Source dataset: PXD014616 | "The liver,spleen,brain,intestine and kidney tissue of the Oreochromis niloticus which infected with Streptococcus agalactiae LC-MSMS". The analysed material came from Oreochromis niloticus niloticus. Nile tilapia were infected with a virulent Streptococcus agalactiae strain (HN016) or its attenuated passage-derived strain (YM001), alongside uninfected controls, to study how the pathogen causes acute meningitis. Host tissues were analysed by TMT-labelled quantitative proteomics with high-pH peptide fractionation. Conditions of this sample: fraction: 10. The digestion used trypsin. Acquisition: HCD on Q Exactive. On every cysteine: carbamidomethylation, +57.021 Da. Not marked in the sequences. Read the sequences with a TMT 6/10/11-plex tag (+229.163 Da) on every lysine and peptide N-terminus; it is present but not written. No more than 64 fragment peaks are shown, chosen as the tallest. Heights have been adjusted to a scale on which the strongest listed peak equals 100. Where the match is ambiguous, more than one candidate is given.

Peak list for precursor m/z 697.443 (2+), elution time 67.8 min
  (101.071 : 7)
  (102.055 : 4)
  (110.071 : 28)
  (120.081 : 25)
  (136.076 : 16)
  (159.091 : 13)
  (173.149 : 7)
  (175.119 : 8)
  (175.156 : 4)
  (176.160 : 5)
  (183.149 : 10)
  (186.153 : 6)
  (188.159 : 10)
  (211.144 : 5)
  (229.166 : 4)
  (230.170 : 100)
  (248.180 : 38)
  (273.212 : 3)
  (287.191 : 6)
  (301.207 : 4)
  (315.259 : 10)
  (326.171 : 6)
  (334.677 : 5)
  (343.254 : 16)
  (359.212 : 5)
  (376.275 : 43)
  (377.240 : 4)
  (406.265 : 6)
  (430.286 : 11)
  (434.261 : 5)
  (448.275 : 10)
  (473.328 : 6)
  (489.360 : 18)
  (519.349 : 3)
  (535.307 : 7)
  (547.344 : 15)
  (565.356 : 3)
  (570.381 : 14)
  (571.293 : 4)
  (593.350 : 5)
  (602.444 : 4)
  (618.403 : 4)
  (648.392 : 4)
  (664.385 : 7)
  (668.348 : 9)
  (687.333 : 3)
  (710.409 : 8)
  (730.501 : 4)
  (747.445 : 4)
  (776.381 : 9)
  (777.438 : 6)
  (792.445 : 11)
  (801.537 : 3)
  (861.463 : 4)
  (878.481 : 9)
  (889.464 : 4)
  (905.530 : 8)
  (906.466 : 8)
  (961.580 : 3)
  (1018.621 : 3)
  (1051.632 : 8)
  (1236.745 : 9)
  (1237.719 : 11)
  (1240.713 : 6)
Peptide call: LSYAQLLK
Assignment confidence: 99%
Alternative assignments: none
Theoretical neutral mass: 1392.8746 Da; Cleavages seen: 7 of 7; From protein: Plectin b (plecb, A0A669E617); Location: 4874-4881; Species: Oreochromis niloticus
Fragment matches: 230.170 (tag ion), 376.275 (y1), 489.360 (y2), 343.254 (b1), 136.076 (imm(Y)), 792.445 (b5), 430.286 (b2), 315.259 (a1), 905.530 (b6), 1051.632 (y7), 664.385 (b4), 101.071 (imm(Q)), 593.350 (b3), 602.444 (y3), 730.501 (y4), 1018.621 (b7), 801.537 (y5), 565.356 (a3)